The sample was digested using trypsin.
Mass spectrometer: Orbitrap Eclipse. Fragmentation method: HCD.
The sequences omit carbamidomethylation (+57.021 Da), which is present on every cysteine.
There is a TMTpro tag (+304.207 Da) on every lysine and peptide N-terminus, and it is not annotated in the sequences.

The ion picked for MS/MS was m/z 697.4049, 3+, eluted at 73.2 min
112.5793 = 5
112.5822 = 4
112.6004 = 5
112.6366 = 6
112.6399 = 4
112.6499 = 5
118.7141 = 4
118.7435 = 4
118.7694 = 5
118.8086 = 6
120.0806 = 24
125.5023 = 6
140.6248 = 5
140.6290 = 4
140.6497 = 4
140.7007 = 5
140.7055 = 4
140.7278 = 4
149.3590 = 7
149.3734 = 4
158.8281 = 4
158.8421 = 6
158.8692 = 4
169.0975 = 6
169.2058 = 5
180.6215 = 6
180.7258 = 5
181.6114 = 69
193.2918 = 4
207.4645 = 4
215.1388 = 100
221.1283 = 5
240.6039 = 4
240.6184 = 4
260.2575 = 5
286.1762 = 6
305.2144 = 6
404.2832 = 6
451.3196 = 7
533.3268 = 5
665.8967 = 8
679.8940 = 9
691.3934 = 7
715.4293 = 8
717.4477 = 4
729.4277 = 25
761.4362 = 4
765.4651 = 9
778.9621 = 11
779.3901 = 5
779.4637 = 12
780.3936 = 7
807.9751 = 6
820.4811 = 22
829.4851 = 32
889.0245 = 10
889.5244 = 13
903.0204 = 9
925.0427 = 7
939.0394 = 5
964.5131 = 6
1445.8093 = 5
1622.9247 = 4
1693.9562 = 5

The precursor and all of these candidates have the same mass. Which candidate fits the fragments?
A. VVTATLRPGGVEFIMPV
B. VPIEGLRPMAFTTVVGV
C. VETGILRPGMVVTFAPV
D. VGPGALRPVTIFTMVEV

Answer: C, VETGILRPGMVVTFAPV. How many b and y ions does each candidate match? 2 for A, 1 for B, 10 for C and 1 for D.

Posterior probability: 0.99
Peak labels: y2+ (215.14), y3+ (286.18), b1+ (404.28), b2+ (533.33), b4+ (691.39), b10++ (679.89), b11++ (729.43), b12++ (778.96), b13++ (829.49), b14++ (903.02), b13-H2O++ (820.48), int. AP (169.10), imm. F (120.08), intact tag (305.21), b12++ 13C (779.46)